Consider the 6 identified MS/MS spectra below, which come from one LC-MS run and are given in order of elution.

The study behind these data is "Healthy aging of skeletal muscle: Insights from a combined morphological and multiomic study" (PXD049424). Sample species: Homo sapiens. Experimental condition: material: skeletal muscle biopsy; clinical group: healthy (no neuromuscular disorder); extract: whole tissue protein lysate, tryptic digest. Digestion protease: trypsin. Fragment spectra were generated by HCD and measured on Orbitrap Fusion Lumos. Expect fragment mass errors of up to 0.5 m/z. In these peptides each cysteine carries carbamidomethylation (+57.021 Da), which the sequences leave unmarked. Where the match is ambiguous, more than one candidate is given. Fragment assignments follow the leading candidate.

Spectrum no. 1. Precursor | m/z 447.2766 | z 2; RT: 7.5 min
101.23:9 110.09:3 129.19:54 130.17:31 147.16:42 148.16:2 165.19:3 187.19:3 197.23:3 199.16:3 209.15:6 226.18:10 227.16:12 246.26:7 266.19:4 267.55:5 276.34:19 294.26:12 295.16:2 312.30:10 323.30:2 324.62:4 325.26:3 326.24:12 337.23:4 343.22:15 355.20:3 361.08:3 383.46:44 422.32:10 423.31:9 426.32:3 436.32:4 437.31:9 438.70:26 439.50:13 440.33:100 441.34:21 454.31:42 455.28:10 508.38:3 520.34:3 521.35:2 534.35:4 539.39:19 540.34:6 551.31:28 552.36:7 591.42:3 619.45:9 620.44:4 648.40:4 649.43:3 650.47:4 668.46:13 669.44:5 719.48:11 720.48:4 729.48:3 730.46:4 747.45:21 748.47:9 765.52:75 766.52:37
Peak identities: 147.16: y_1 +K | 246.26: y_2 +V | 343.22: y_3 +P | 440.33: y_4 +P | 539.39: y_5 +V | 668.46: y_6 +E | 765.52: y_7 +P | 383.46: y_7^2 | 226.18: b_2 +KP | 355.20: b_3 +E | 454.31: b_4 +V | 551.31: b_5 +P | 276.34: b_5^2 | 648.40: b_6 +P | 747.45: b_7 +V | 129.19: y_1-H2O | 325.26: y_3-H2O | 326.24: y_3-NH3 | 422.32: y_4-H2O | 650.47: y_6-H2O | 209.15: b_2-NH3 | 337.23: b_3-H2O | 436.32: b_4-H2O | 437.31: b_4-NH3 | 534.35: b_5-NH3 | 729.48: b_7-H2O | 730.46: b_7-NH3 | 101.23: a_1 | 426.32: a_4 | 719.48: a_7 | 441.34: y_4 13C | 455.28: b_4 13C | 540.34: y_5 13C | 552.36: b_5 13C | 669.44: y_6 13C | 766.52: y_7 13C
Sequence: KPEVPPVK [99%]
Error: +0.5 ppm; Backbone bonds with an ion: 7 of 7; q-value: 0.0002; Species: Homo sapiens; Residues whose order the peaks leave open: none

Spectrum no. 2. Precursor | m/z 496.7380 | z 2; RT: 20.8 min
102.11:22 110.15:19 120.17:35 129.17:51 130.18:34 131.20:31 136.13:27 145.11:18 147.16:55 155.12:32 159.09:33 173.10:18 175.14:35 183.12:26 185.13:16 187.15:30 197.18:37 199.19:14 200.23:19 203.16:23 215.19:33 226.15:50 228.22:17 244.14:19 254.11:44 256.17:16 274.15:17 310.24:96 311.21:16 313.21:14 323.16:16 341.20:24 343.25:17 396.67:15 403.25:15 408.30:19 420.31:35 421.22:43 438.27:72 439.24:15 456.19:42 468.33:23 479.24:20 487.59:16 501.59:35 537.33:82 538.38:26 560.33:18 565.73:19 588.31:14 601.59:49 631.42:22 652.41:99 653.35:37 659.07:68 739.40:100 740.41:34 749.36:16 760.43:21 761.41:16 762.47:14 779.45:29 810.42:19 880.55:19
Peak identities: 147.16: y_1 +K | 310.24: y_2 +Y | 438.27: y_3 +Q | 537.33: y_4 +V | 652.41: y_5 +D | 739.40: y_6 +S | 810.42: y_7 +A | 183.12: b_2 +(pyro)-QA | 254.11: b_3 +A | 341.20: b_4 +S | 456.19: b_5 +D | 129.17: y_1-H2O | 420.31: y_3-H2O | 323.16: b_4-H2O | 155.12: a_2 | 226.15: a_3 | 313.21: a_4 | 136.13: immonium Y | 439.24: y_3 13C | 538.38: y_4 13C | 653.35: y_5 13C | 740.41: y_6 13C
Sequence: (pyro)-QAASDVQYK [99%]
Error: +0.4 ppm; Backbone bonds with an ion: 7 of 8; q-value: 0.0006; Species: Homo sapiens; Residues whose order the peaks leave open: Q1-A2

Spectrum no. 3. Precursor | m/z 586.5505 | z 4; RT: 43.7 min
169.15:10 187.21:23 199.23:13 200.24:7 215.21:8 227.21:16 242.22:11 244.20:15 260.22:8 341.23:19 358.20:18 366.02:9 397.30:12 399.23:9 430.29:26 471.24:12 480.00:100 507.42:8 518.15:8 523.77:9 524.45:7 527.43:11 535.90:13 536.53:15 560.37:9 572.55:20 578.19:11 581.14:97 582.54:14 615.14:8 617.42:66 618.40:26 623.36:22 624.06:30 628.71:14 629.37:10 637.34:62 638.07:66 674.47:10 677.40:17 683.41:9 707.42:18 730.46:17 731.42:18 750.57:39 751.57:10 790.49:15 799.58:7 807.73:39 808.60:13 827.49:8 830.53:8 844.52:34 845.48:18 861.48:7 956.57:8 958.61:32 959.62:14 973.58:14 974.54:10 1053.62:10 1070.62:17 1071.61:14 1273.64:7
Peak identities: 260.22: y_2 +LK | 397.30: y_3 +H | 199.23: y_3^2 | 560.37: y_4 +Y | 617.42: y_5 +G | 730.46: y_6 +L | 366.02: y_6^2 | 844.52: y_7 +N | 973.58: y_8 +E | 1070.62: y_9 +P | 535.90: y_9^2 | 430.29: b_4 | 527.43: b_5 +P | 674.47: b_6 +F | 830.53: b_7 +R | 523.77: b_9^2 +TD | 581.14: b_10^2 +N | 1273.64: b_11 +L | 637.34: b_11^2 | 750.57: b_13^2 +PE | 807.73: b_14^2 +N | 242.22: y_2-H2O | 827.49: y_7-NH3 | 956.57: y_8-NH3 | 1053.62: y_9-NH3 | 169.15: b_2-NH3 | 618.40: y_5 13C | 845.48: y_7 13C | 974.54: y_8 13C | 1071.61: y_9 13C
Sequence: KGEDPFRTDNLPENLGYHLK [99%]
Error: +3.1 ppm; Backbone bonds with an ion: 14 of 19; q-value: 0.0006; Species: Homo sapiens; Residues whose order the peaks leave open: K1-D4, T8-D9, L19-K20

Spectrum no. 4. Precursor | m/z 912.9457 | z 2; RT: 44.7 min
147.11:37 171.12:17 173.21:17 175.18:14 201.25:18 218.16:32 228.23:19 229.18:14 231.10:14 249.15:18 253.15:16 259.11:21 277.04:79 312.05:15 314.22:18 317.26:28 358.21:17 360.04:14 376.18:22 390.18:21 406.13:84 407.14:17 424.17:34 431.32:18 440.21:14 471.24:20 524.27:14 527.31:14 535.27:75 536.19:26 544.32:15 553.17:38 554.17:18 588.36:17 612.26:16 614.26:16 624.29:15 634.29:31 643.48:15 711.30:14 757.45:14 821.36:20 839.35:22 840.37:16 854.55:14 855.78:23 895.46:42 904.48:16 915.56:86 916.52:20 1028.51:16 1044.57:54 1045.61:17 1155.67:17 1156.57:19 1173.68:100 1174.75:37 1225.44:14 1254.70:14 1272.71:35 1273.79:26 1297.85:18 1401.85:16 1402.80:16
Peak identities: 147.11: y_1 +K | 218.16: y_2 +A | 317.26: y_3 +V | 544.32: y_5 +NI | 643.48: y_6 +V | 757.45: y_7 +N | 915.56: y_9 +GT | 1044.57: y_10 +E | 1173.68: y_11 +E | 1272.71: y_12 +V | 1401.85: y_13 +E | 277.04: b_2 +EF | 424.17: b_3 +M(ox) | 553.17: b_4 +E | 527.31: y_5-NH3 | 1156.57: y_11-NH3 | 1254.70: y_12-H2O | 259.11: b_2-H2O | 406.13: b_3-H2O | 535.27: b_4-H2O | 634.29: b_5-H2O | 249.15: a_2 | 624.29: a_5 | 407.14: b_3-H2O 13C | 536.19: b_4-H2O 13C | 554.17: b_4 13C | 916.52: y_9 13C | 1045.61: y_10 13C | 1174.75: y_11 13C | 1273.79: y_12 13C | 1402.80: y_13 13C
Sequence: EFM(ox)EVEEGTNVNIVAK [90%]
Error: +8.6 ppm; Backbone bonds with an ion: 12 of 15; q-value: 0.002; Species: Homo sapiens; Residues whose order the peaks leave open: E1-F2, G8-T9, N12-I13

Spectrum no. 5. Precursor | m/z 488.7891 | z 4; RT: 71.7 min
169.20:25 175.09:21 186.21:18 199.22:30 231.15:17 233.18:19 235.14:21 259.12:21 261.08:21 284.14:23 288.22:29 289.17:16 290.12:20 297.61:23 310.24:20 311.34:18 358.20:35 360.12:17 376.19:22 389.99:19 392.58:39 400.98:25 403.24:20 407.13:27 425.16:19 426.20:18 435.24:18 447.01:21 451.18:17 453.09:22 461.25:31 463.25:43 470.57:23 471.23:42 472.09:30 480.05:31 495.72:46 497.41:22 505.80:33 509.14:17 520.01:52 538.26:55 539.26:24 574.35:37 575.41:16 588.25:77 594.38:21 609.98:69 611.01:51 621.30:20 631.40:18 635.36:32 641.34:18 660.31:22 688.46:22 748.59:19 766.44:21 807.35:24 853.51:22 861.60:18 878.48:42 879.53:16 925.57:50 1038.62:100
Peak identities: 284.14: y_2 +HK | 748.59: y_6 | 861.60: y_7 +L | 609.98: y_11^2 | 407.13: y_11^3 | 310.24: b_3 +LPV | 635.36: b_6 +LDP | 878.48: b_9 +VSG | 538.26: b_5 or y_9^2 | 879.53: b_9 13C
Sequence: LPVLDPVSGNVLHILTHK [99%]
Error: +0.9 ppm; Backbone bonds with an ion: 7 of 17; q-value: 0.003; Species: Homo sapiens; Residues whose order the peaks leave open: L1-V3, L4-P6, S8-G9, N10-V11, H13-T16, H17-K18

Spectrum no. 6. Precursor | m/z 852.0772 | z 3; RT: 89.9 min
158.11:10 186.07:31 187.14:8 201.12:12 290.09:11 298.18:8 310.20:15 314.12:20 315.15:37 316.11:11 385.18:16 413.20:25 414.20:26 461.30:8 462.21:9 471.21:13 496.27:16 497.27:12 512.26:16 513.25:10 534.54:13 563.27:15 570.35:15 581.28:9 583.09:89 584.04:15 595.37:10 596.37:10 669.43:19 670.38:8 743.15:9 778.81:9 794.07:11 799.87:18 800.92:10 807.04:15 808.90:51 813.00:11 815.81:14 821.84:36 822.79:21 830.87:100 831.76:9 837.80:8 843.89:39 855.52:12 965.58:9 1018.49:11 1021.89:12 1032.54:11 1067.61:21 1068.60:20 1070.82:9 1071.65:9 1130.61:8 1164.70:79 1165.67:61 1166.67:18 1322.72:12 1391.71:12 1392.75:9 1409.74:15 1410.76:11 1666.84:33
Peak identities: 310.20: y_2 +YK | 496.27: y_3 +W | 595.37: y_4 +V | 1067.61: y_8 | 534.54: y_8^2 | 1164.70: y_9 +P | 583.09: y_9^2 | 1322.72: y_11 +GT | 1409.74: y_12 +S | 186.07: b_2 +NA | 315.15: b_3 +E | 414.20: b_4 +V | 1032.54: b_9 | 1391.71: y_12-H2O | 1018.49: y_17-H2O^2 | 596.37: b_6-H2O | 158.11: a_2 | 298.18: y_4^2 or b_3-NH3 | 1165.67: y_9 13C | 1392.75: y_12-H2O 13C | 1410.76: y_12 13C
Sequence: NAEVSLECELSGTPPFEVVWYK [99%]
Error: +0.0 ppm; Backbone bonds with an ion: 11 of 21; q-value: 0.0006; Species: Homo sapiens; Residues whose order the peaks leave open: N1-A2, S5-E9, G12-T13, P15-V18, Y21-K22